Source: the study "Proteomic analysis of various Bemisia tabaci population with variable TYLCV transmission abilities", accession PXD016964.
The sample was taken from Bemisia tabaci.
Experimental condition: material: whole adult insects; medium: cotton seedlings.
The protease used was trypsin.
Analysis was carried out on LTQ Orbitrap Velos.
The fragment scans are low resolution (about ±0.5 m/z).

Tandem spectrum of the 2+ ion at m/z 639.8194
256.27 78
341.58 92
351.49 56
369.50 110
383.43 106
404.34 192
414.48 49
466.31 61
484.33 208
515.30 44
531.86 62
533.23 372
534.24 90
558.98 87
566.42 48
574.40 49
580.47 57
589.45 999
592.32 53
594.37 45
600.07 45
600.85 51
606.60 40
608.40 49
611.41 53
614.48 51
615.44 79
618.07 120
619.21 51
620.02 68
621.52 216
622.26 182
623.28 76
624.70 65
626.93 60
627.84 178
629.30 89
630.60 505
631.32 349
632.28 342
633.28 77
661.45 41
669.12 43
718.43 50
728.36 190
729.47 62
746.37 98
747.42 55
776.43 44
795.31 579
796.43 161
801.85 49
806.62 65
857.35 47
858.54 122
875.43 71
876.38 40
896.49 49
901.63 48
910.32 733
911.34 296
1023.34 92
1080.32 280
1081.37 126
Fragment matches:
404.34: y4+
533.23: y5+ +E
632.28: y6+ +V
795.31: y7+ +Y
910.32: y8+ +D
1023.34: y9+ +L
1080.32: y10+ +G
589.45: y11++ +P
256.27: b3+ +TPG
484.33: b5+ +LD
746.37: b7+ +YV
875.43: b8+ +E
515.30: y5-H2O+
466.31: b5-H2O+
629.30: b6-H2O+
728.36: b7-H2O+
857.35: b8-H2O+
630.60: prec-H2O++
534.24: y5+ iso1
633.28: y6+ iso1
729.47: b7-H2O+ iso1
747.42: b7+ iso1
796.43: y7+ iso1
876.38: b8+ iso1
911.34: y8+ iso1
1081.37: y10+ iso1
Ranked matches:
1. TPGLDYVESAAR (99%)
Mods: none
Molecular formula: C55H87N15O20
Monoisotopic mass: 1277.6252 Da
Precursor error: -0.7 ppm
Explained intensity: 66%
Bond coverage: 8 of 11
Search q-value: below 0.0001
Taxon: Bemisia tabaci
Observed mass: 1277.624 Da
Order not fixed by the main ion series: S9-R12